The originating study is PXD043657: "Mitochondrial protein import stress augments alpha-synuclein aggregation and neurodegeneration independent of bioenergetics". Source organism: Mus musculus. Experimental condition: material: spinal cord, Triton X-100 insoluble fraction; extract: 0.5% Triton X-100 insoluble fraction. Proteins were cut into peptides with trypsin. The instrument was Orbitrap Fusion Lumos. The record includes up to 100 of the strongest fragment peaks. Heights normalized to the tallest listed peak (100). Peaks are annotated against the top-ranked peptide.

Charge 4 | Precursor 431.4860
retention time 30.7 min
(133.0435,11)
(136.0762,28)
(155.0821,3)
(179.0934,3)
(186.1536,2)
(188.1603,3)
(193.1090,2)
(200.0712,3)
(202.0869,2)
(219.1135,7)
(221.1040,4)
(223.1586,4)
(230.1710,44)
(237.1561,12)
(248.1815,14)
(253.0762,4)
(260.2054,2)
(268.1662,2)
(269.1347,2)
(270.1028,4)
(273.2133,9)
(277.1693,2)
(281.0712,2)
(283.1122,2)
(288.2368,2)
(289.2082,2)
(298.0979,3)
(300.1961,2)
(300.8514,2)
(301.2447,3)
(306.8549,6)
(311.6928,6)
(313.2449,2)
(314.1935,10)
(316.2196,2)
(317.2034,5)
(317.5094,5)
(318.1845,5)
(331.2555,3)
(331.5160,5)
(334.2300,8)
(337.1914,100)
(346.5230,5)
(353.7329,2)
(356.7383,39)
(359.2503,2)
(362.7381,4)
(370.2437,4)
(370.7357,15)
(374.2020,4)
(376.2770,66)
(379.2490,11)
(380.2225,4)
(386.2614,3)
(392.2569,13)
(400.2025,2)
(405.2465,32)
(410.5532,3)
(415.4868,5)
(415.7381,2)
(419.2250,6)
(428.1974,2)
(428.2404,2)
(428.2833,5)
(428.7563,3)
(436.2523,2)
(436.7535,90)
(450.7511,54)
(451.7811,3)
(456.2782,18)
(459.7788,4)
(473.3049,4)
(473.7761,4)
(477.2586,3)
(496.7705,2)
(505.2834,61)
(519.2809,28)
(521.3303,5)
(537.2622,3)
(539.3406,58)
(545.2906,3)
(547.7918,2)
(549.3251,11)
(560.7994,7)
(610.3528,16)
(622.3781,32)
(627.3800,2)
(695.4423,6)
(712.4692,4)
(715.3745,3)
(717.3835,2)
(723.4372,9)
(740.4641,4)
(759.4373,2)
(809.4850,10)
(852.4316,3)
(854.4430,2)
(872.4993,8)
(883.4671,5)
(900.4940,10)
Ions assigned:
y1: 376.2770
y2: 539.3406
b1: 317.2034
b2: 473.3049
b2++: 237.1561
b4: 627.3800
b4++: 314.1935
b5: 740.4641
b5++: 370.7357
b6: 900.4940
b6++: 450.7511
b7++: 519.2809
b7+++: 346.5230
y1-NH3: 359.2503
y2-H2O: 521.3303
y3-CH4SO: 622.3781
y4-CH4SO: 759.4373
b2-NH3: 456.2782
b3-NH3++: 277.1693
b4-NH3: 610.3528
b5-NH3: 723.4372
b6-NH3: 883.4671
a1: 289.2082
a5: 712.4692
a6: 872.4993
precursor-CH4SO++++: 415.4868
internal PGL: 268.1662
internal PGLC[+57.0215]: 428.1974
imm(C(cam)): 133.0435
imm(Y): 136.0762
tag ion: 230.1710
precursor-CH4SO++++ 13C: 415.7381
Likeliest peptide: [+229.1629]-SRPGLC[+57.0215]HM[+15.9949]YK[+229.1629] [0.99]
Mods: a TMT 6/10/11-plex tag on the N-terminus, carbamidomethylation on C6, oxidation on M8 and a TMT 6/10/11-plex tag on K10
Monoisotopic mass: 1721.9111 Da
Share of listed intensity explained: 45%
Bond coverage: 8 of 9
Protein match: Isoform 4 of Myelin basic protein (Mbp, P04370-4)
Organism: Mus musculus